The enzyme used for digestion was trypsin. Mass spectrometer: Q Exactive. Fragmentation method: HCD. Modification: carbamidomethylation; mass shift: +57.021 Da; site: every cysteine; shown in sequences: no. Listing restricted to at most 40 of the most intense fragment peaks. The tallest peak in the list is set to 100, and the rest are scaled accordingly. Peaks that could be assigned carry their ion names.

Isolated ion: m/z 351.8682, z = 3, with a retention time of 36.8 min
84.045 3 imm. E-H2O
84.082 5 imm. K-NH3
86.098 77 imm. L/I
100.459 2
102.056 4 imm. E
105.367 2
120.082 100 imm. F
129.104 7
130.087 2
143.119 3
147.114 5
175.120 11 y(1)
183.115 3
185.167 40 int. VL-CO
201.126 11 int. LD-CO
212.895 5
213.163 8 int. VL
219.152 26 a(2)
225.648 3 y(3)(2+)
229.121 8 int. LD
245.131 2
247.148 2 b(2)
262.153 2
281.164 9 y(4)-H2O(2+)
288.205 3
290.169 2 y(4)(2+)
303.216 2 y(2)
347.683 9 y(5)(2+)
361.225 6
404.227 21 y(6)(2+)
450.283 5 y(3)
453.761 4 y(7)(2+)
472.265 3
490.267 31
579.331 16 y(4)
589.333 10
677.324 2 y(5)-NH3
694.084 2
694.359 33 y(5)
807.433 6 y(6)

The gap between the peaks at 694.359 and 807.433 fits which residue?
That is a gap of 113.074, so it matches leucine or isoleucine (L/I) (residue mass 113.084).

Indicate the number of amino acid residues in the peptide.
It has 8 residues.

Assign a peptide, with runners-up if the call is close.
1) FVLDEFKR (0.99)

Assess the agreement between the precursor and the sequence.
Using the theoretical m/z of 351.8624, one obtains an error of +16.4 ppm.

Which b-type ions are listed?
b2.

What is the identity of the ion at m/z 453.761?
Ion: y(7)(2+). m/z: 453.761. Corresponds to the last 7 residues (VLDEFKR), charge 2+.

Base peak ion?
The signal at m/z 120.082 corresponds to imm. F, namely the immonium ion of phenylalanine.